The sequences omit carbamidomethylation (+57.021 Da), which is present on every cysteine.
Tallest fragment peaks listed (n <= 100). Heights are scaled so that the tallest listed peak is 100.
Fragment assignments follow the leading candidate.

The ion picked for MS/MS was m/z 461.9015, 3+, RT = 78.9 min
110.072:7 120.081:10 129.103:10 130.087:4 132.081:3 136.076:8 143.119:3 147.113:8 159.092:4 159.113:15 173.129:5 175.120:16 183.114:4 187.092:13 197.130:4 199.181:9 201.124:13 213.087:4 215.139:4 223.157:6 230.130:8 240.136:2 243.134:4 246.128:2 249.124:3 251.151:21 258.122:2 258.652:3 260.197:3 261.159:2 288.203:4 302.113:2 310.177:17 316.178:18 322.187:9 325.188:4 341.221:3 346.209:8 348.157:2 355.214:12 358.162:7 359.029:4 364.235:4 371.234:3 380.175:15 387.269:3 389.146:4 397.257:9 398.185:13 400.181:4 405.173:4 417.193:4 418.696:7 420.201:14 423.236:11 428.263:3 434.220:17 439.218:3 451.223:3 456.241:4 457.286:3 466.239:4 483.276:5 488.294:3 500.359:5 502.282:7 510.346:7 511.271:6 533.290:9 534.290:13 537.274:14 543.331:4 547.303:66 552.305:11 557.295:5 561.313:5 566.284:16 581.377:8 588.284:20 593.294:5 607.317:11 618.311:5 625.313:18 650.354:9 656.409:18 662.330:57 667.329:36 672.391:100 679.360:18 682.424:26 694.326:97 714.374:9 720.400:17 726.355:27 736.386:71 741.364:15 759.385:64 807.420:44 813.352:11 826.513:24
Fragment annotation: y1 (175.120), y3 (434.220), y4 (547.303), y5 (662.330), y6 (759.385), b2 (251.151), b3 (398.185), b4 (511.271), b5 (625.313), y3-17 (417.193), b3-18 (380.175), b5-64 (561.313), a2 (223.157), a4 (483.276), LNP internal (325.188), imm H (110.072)
Top candidate: HLM[Oxidation]LNPDICVR
ID confidence: 0.99
Modified residues: oxidation on M3
Chemical formula: C58H98N18O17S2
Calculated monoisotopic mass: 1382.6799 Da
Precursor mass error: +2.0 ppm
Explained intensity: 25%
Cleavages seen: 8 of 10
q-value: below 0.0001
Neutral mass: 1382.683 Da
Order not shown by the fragments: H1-L2, C9-V10

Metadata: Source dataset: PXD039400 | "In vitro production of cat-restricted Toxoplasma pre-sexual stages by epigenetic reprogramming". Organisms in this study: Homo sapiens and Toxoplasma gondii RH. Conditions of this sample: strain: RH AP2XII-1 mAID / AP2XI-2 mAID; material: infected human foreskin fibroblast cells; genotype: AP2XII-1 and AP2XI-2 conditional double knockdown (auxin-inducible degron); treatment: indole-3-acetic acid (AP2 depletion); time: 48 h; medium: DMEM with 10% fetal bovine serum. Peptides were produced with trypsin as the protease. Instrument: Q Exactive HF.